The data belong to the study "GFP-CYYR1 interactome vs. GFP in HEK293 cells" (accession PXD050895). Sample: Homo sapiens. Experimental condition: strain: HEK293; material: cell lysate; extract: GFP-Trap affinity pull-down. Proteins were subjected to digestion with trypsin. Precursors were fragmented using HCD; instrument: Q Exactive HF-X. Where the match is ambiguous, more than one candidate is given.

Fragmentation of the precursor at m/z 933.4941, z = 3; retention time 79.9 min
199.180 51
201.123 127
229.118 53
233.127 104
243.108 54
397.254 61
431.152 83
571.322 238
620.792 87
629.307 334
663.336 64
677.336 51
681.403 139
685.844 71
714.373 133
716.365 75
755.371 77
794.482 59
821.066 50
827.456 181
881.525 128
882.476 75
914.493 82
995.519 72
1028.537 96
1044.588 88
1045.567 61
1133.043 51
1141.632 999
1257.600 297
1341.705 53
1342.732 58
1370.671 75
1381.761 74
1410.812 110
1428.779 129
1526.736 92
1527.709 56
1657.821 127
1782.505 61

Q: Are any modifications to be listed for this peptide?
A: No modification to report.

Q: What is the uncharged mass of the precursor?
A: It is 2797.460 Da, since (m/z − 1.00728) × 3 gives that value.

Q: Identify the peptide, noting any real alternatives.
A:
* SLERLDLSNNDISSLPYSLGNLHLK, 99%

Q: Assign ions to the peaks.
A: y10 = 1141.632, b11^2+ = 629.307, b11 = 1257.600, y10^2+ = 571.322, b7 = 827.456, y6 = 681.403, b6 = 714.373, y13 = 1428.779, y8 = 881.525, b15 = 1657.821, b2 = 201.123, b9 = 1028.537, b14-H2O = 1526.736, y9 = 1044.588, b11-NH3^2+ = 620.792, int(SNND) = 431.152, b8 = 914.493, b12 = 1370.671, b12^2+ = 685.844, y3 = 397.254, y7 = 794.482, b14-NH3 = 1527.709, int(LD) = 229.118, b12-NH3^2+ = 677.336

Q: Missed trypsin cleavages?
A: Missed after R4; count 1.

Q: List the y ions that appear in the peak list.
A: y3, y6, y7, y8, y9, y10 and y13.

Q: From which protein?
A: Leucine-rich repeat-containing protein 40 (LRRC40, Q9H9A6), residues 313 to 337.